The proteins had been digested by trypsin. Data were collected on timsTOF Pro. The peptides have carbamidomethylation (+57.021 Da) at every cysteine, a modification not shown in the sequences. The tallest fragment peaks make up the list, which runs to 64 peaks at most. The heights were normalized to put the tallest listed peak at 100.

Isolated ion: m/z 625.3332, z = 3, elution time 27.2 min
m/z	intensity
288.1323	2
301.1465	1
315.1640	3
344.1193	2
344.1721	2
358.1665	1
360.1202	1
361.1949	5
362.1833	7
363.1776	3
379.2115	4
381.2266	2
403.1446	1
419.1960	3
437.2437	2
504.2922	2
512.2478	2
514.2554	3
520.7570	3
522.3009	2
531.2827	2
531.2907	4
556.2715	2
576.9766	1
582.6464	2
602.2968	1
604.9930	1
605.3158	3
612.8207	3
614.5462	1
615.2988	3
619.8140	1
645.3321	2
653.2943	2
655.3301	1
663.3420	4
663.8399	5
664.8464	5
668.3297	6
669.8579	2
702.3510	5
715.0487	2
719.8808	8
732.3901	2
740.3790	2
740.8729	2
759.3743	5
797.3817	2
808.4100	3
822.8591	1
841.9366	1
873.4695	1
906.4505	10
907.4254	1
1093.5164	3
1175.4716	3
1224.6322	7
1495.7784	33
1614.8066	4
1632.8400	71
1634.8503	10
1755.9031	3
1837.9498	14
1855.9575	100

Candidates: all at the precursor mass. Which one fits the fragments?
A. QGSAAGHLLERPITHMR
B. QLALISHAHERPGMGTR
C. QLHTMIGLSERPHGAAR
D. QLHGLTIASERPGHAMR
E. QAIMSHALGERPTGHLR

(D)
Matched b and y ions per candidate: 1 for A, 5 for B, 4 for C, 12 for D and 2 for E.

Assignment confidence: 0.99
Fragment annotation: y4 514.2554, y6 668.3297, y9 2+ 520.7570, y10 2+ 556.2715, y11 1224.6322, y11 2+ 612.8207, y12 2+ 663.3420, y13 2+ 719.8808, y14 1495.7784, y15 1632.8400, y16 2+ 873.4695, y16 3+ 582.6464, b3 379.2115, y9-NH3 2+ 512.2478, y10-H2O 1093.5164, y15-H2O 1614.8066, y15-NH3 2+ 808.4100, b3-H2O 361.1949, b3-NH3 362.1833, b4-NH3 419.1960, b16-NH3 2+ 841.9366, int(PGHA) 363.1776, y12 2+ M+1 663.8399